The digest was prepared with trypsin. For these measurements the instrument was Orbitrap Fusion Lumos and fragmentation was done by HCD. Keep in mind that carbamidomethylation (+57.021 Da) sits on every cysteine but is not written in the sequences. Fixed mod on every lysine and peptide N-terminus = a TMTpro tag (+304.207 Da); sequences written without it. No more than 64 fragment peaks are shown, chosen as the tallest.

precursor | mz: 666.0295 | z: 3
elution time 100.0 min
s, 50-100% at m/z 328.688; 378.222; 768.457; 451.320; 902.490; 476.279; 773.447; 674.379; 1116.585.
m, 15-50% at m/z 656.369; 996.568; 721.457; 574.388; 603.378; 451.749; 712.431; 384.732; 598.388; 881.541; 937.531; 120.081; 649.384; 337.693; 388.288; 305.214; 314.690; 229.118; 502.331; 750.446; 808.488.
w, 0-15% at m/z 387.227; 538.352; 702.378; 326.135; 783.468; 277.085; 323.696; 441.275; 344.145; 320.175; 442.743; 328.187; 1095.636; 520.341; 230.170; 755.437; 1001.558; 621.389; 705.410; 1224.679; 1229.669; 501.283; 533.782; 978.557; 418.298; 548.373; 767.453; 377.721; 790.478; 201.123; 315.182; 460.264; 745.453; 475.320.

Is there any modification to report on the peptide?
Yes, as follows: oxidation on M7.

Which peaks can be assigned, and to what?
y1+ at 451.320, y2+ at 598.388, y3+ at 712.431, y4+ at 783.468, b1+ at 418.298, b2+ at 475.320, b3+ at 574.388, b4+ at 721.457, b5+ at 808.488, b6+ at 937.531, b5-H2O+ at 790.478, imm F at 120.081, tag ion at 305.214

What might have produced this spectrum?
LGVFSEM(+15.99)EANFK
ID confidence: 0.99

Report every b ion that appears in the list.
b1, b2, b3, b4, b5 and b6.

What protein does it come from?
Acidic fibroblast growth factor intracellular-binding protein (FIBP, O43427), residues 269 to 280.